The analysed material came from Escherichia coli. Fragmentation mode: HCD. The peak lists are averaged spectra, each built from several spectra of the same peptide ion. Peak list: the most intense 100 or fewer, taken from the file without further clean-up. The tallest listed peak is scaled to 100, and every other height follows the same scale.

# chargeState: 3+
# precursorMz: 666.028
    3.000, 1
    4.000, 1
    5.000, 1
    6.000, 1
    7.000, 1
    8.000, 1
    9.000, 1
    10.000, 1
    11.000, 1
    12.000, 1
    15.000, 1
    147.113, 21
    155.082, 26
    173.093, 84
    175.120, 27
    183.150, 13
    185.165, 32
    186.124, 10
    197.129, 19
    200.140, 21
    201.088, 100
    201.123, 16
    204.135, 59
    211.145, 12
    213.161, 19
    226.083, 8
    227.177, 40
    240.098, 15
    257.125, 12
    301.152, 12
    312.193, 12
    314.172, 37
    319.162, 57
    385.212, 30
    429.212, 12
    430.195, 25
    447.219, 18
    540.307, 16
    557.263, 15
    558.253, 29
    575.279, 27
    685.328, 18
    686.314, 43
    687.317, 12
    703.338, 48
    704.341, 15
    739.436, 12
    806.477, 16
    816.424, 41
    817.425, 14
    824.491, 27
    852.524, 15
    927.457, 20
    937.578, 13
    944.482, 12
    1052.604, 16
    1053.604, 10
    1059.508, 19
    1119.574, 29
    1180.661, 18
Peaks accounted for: 147.113: y1 +K; 204.135: y2 +G; 319.162: y3 +N[Deamidated]; 447.219: y4 +Q; 575.279: y5 +Q; 703.338: y6 +Q; 816.424: y7 +L; 944.482: y8 +Q; 1059.508: y9 +D; 201.088: b2 +AE; 314.172: b3 +L; 385.212: b4 +A; 824.491: b8; 937.578: b9 +L; 1052.604: b10 +D; 1180.661: b11 +Q; 186.124: y2-H2O; 301.152: y3-H2O; 429.212: y4-H2O; 430.195: y4-NH3; 558.253: y5-NH3; 686.314: y6-NH3; 927.457: y8-NH3; 806.477: b8-H2O; 173.093: a2; 183.150: int PL-CO; 200.140: int AK; 211.145: int PL; 257.125: int QQ; 312.193: int PLT; 540.307: int PLTLD; 687.317: y6-NH3 isotope; 704.341: y6 isotope; 817.425: y7 isotope; 1053.604: b10 isotope
Interpretation: AELAKPLTLDQLQQQN[Deamidated]GK
Confidence: 0.99
Other contenders: nothing close
Calculated mass: 1995.0637 Da | Bond coverage: 13 of 17 | Protein match: Thiosulfate sulfurtransferase YnjE (ynjE, P78067) | Location: 24-41 | Order taken from the database: A1-E2, K5-T8